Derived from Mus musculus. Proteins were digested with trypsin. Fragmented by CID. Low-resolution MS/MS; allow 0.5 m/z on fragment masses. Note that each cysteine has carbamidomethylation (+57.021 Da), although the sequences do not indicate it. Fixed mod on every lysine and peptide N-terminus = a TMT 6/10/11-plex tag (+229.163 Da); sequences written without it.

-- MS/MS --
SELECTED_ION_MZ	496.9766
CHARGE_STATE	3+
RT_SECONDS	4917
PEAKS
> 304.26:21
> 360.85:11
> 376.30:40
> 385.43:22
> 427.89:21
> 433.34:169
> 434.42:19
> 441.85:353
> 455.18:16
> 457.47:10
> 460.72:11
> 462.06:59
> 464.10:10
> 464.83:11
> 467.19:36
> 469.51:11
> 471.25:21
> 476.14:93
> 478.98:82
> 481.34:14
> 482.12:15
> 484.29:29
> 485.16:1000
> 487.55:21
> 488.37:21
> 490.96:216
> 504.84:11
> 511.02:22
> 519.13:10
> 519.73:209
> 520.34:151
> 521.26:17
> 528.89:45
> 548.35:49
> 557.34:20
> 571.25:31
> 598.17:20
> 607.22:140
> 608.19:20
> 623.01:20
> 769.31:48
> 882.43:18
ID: VGIVGNLSSGK (confidence 0.99)
Modifications: only the fixed ones
Formula: C60[13C]8H119N15[15N]2O19
Calculated mass: 1487.9077 Da
Cleavages seen: 5 of 10
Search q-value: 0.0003
Observed mass: 1487.908 Da
Order not shown by the fragments: V1-N6
Explained peaks: [(304.26, "y4^2"), (376.30, "y1"), (385.43, "b6^2"), (433.34, "y2"), (434.42, "y2 13C"), (441.85, "b7^2"), (485.16, "b8^2"), (490.96, "parent-H2O^3"), (519.73, "b9-H2O^2"), (520.34, "y3"), (521.26, "y3 13C"), (528.89, "b9^2"), (548.35, "b10-H2O^2"), (557.34, "b10^2"), (607.22, "y4"), (608.19, "y4 13C")]